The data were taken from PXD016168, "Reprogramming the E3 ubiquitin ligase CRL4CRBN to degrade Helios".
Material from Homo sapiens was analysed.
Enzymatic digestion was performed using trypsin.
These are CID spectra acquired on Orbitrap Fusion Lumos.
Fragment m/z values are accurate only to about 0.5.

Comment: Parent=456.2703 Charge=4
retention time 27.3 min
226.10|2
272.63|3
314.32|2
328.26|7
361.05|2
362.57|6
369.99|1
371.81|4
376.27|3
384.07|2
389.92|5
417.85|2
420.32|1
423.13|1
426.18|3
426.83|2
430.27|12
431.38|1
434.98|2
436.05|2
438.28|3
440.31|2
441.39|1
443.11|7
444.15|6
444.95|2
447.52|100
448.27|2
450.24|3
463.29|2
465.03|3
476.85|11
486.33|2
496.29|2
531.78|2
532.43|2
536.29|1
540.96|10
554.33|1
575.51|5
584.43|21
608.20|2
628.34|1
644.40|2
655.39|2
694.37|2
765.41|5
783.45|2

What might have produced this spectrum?
(tmt)-TVPQSQTQPLHK(tmt) (99%)

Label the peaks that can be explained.
mz,ion
376.27,y1
430.27,b2
431.38,b2 iso1
476.85,y6++
486.33,b7++
496.29,y2-NH3
540.96,y7++
584.43,y8++